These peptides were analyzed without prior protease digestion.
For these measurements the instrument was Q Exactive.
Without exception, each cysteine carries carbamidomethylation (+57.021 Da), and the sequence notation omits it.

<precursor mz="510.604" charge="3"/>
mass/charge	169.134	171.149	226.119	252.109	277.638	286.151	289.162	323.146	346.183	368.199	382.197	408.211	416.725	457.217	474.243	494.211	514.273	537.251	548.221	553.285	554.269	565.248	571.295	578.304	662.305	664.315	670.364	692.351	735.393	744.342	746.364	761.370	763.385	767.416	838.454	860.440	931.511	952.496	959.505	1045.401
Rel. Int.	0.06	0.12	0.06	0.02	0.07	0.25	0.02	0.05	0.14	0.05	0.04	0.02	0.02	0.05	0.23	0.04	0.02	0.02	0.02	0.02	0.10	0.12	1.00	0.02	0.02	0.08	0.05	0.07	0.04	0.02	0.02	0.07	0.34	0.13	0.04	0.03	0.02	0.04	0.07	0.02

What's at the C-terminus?
G = glycine.

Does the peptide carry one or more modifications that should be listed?
No, none to report.

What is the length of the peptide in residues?
Length: 15 residues.

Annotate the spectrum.
289.162 (y3 +GRG); 346.183 (y4 +G); 474.243 (y5 +Q); 571.295 (y6 +P); 286.151 (y6^2+); 670.364 (y7 +V); 767.416 (y8 +P); 838.454 (y9 +A); 952.496 (y10 +N); 578.304 (b5); 692.351 (b6 +N); 763.385 (b7 +A); 382.197 (b7^2+); 860.440 (b8 +P); 959.505 (b9 +V); 457.217 (y5-NH3); 554.269 (y6-NH3); 277.638 (y6-NH3^2+); 746.364 (b7-NH3); 171.149 (a2); 735.393 (a7); 931.511 (a9); 226.119 (int. PQ); 252.109 (int. HN); 323.146 (int. HNA); 494.211 (int. NQHN)

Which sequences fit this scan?
VVNQHNAPVPQGGRG
Est. probability: 99%

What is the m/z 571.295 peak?
For m/z 571.295, the assignment is y6: the last 6 residues (PQGGRG), charge 1+.

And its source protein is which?
Protein transport protein Sec23B (Sec23b, Q9D662, Mus musculus), residues 465 to 479.

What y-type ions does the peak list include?
y3, y4, y5, y6, y7, y8, y9 and y10.

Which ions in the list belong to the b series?
b5, b6, b7, b8 and b9.